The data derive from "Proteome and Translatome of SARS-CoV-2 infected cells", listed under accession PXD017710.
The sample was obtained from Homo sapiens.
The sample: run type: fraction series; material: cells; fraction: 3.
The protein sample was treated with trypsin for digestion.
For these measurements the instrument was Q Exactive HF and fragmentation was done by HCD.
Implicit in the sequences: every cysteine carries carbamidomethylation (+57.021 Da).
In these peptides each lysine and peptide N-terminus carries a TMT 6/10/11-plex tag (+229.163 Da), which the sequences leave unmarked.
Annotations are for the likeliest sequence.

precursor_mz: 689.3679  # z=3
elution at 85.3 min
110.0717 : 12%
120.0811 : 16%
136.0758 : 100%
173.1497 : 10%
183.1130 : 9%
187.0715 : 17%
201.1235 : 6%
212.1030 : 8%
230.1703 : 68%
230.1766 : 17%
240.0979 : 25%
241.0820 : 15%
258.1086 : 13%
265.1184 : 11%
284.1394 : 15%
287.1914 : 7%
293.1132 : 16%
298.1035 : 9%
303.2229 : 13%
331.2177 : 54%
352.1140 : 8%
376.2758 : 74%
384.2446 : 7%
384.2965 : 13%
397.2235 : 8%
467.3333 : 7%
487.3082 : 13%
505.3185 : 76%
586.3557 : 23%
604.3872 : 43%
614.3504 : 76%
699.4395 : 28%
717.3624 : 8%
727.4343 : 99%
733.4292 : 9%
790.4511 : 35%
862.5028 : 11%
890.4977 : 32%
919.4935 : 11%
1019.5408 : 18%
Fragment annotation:
376.28: y1
505.32: y2
604.39: y3
733.43: y4
790.45: y5
919.49: y6
331.22: b1
614.35: b3
727.43: b4
890.50: b5
1019.54: b6
487.31: y2-H2O
303.22: a1
586.36: a3
699.44: a4
862.50: a5
187.07: int EG
240.10: int EQ-H2O
258.11: int EQ
265.12: int YE-CO
284.14: int PW
293.11: int YE
397.22: int PWL
136.08: imm. Y
230.17: tag ion
ID: TPWLYEQEGEVEK (high)
Error: +2.2 ppm | Intensity explained: 85% | From protein: Pericentriolar material 1 protein (PCM1, Q15154) | Measured neutral mass: 2065.082 Da